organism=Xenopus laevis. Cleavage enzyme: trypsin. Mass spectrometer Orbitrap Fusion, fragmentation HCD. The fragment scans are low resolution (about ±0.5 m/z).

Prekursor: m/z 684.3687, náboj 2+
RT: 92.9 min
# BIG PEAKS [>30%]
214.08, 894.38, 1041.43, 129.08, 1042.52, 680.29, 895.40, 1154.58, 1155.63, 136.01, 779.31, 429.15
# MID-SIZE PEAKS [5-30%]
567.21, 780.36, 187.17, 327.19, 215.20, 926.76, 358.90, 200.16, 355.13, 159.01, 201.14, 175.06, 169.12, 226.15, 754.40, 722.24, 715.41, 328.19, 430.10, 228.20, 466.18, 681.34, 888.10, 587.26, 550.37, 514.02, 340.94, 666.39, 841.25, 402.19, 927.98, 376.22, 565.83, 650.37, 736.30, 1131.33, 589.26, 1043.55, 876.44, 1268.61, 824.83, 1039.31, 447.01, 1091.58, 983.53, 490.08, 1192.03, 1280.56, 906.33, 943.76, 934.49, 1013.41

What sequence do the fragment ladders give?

Neutral mass 1366.723 Da (precursor m/z 684.3687, 2+).

The y series is read from the C-terminus and starts from water plus a proton (19.018):
y1 175.06: +156.04 = R
y3 466.18: +291.12 = a gap consistent with K/Q + Y
y4 567.21: +101.03 = T
y5 680.29: +113.08 = L/I
y6 779.31: +99.02 = V
y7 894.38: +115.07 = D
y8 1041.43: +147.05 = F
y9 1154.58: +113.15 = L/I
y10 1268.61: +114.03 = N
MH+ - last y ion: 99.12 = V

b series from the N-terminal end, starting value H+ (1.007):
b2 214.08: +213.07 = a gap consistent with G + R, or N + V
b3 327.19: +113.11 = L/I
b5 589.26: +262.07 = a gap consistent with D + F, or D + M(+15.99), or M + M, or V + Y

That gives VNLFDVLT[gap 291.12]R; these steps do not settle the rest. Any L could be I.

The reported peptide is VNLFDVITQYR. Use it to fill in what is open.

QY weighs 291.122, for the gap of 291.12.
Total: 1366.725 Da calculated, 1366.723 Da from the precursor.

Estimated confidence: 99%
Fragment ions:
214.08,b2+
894.38,y7+
1041.43,y8+
1042.52,y8+ isotope
680.29,y5+
895.40,y7+ isotope
1154.58,y9+
1155.63,y9+ isotope
136.01,imm Y
779.31,y6+
567.21,y4+
327.19,b3+
175.06,y1+
466.18,y3+
681.34,y5+ isotope
589.26,b5+
1268.61,y10+
1013.41,b9-NH3+